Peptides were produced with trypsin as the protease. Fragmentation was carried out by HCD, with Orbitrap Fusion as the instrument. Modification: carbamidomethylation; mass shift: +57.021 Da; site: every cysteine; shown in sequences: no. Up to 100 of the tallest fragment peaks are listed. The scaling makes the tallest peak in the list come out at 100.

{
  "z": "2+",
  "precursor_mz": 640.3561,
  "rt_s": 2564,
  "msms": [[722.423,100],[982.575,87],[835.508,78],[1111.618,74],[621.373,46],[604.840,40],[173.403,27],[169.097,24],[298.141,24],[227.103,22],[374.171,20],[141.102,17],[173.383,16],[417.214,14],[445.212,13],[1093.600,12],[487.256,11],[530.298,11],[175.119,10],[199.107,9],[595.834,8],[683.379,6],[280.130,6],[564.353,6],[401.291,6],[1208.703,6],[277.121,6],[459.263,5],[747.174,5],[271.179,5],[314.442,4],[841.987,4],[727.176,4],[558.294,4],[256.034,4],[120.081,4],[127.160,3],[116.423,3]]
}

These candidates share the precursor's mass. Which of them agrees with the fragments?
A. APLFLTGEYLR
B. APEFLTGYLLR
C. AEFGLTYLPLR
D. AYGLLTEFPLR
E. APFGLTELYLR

The peptide is APEFLTGYLLR (B). Series b and y, matched ions: 4 for A, 13 for B, 2 for C, 2 for D and 5 for E.

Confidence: 0.99
What each peak is: 120.081 (immonium F) | 141.102 (a2+) | 169.097 (b2+) | 175.119 (y1+) | 199.107 (internal PE-CO) | 227.103 (internal PE) | 271.179 (y2-NH3+) | 277.121 (internal EF) | 280.130 (b3-H2O+) | 298.141 (b3+) | 374.171 (internal PEF) | 401.291 (y3+) | 417.214 (a4+) | 445.212 (b4+) | 487.256 (internal PEFL) | 530.298 (a5+) | 558.294 (b5+) | 564.353 (y4+) | 595.834 (y10-H2O++) | 604.840 (y10++) | 621.373 (y5+) | 722.423 (y6+) | 835.508 (y7+) | 982.575 (y8+) | 1093.600 (y9-H2O+) | 1111.618 (y9+)